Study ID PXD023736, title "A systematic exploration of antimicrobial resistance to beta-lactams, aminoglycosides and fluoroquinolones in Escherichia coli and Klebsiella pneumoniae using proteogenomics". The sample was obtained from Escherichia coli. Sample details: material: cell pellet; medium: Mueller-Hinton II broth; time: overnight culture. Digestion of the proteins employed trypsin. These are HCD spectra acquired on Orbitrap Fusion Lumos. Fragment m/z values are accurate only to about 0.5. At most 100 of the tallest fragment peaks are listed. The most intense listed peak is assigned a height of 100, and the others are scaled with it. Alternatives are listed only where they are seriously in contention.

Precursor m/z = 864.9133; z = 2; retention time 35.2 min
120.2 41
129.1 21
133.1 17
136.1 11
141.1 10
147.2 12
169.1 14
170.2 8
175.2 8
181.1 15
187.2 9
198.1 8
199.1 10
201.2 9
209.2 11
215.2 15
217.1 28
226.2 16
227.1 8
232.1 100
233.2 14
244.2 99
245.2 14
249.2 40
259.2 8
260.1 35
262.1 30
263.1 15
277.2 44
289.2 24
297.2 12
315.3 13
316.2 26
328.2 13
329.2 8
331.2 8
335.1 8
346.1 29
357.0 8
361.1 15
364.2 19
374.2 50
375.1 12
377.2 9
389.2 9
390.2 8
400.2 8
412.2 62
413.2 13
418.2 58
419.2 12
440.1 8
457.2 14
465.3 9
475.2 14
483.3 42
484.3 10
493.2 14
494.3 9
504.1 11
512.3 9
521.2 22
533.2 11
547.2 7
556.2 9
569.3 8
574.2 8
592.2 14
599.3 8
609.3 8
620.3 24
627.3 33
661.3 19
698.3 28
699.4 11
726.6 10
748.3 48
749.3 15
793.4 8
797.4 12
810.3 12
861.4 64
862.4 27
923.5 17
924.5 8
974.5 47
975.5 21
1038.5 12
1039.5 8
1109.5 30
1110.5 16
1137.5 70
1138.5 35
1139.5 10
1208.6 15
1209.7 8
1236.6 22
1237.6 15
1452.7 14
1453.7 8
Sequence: C[Carbamidomethyl]VNM[Oxidation]VADLW[Trp->Kynurenin]HAPAPK
Reliability: fairly confident
PTMs: carbamidomethylation on C1, oxidation on M4 and oxidation to kynurenine on W9 | Theoretical neutral mass: 1727.8123 Da | Neutral mass: 1727.812 Da | Order not fixed by the main ion series: C1-V2, W9-H10
Peak identities: 129.1 -> y1-H2O; 133.1 -> a1; 147.2 -> y1; 226.2 -> y2-H2O; 232.1 -> a2; 244.2 -> y2; 260.1 -> b2; 297.2 -> y3-H2O; 315.3 -> y3; 346.1 -> a3; 357.0 -> b3-NH3; 374.2 -> b3; 375.1 -> b3 M+1; 412.2 -> y4; 413.2 -> y4 M+1; 465.3 -> y5-H2O; 483.3 -> y5; 484.3 -> y5 M+1; 493.2 -> a4; 504.1 -> b4-NH3; 521.2 -> b4; 592.2 -> a5; 620.3 -> y6 or b5; 793.4 -> y7-NH3; 810.3 -> y7; 923.5 -> y8; 924.5 -> y8 M+1; 1038.5 -> y9; 1039.5 -> y9 M+1; 1109.5 -> y10; 1110.5 -> y10 M+1; 1208.6 -> y11; 1209.7 -> y11 M+1; 1452.7 -> y13-NH3; 1453.7 -> y13-NH3 M+1